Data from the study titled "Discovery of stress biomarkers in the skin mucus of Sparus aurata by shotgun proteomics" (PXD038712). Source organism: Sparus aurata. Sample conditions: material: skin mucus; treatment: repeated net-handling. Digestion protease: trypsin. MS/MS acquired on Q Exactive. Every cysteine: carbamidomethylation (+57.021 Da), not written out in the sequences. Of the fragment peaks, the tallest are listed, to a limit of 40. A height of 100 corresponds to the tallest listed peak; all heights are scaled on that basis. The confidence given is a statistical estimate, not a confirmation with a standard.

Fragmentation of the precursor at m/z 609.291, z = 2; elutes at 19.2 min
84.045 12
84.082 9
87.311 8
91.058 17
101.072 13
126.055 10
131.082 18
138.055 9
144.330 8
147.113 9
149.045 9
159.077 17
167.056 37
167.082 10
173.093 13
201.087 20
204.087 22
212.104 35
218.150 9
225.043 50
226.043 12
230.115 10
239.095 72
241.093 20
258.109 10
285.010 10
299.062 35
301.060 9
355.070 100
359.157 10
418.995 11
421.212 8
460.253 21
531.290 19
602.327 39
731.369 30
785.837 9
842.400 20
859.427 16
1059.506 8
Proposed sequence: ASAEQEAANQAK, firm
Modifications: none
Monoisotopic mass: 1216.5684 Da
Bonds covered: 9 of 11
Organism: Sparus aurata
Precursor neutral mass: 1216.567 Da
Peak assignments:
84.045 12 E-H2O immonium
84.082 9 K-NH3 immonium
87.311 8 ?
91.058 17 ?
101.072 13 Q immonium
126.055 10 ?
131.082 18 a2
138.055 9 ?
144.330 8 ?
147.113 9 y1
149.045 9 ?
159.077 17 b2
167.056 37 ?
167.082 10 ?
173.093 13 ?
201.087 20 ?
204.087 22 ?
212.104 35 b3-H2O
218.150 9 y2
225.043 50 ?
226.043 12 ?
230.115 10 b3
239.095 72 ?
241.093 20 ?
258.109 10 ?
285.010 10 ?
299.062 35 ?
301.060 9 ?
355.070 100 ?
359.157 10 b4
418.995 11 ?
421.212 8 y8-H2O^2
460.253 21 y4
531.290 19 y5
602.327 39 y6
731.369 30 y7
785.837 9 ?
842.400 20 y8-NH3
859.427 16 y8
1059.506 8 y10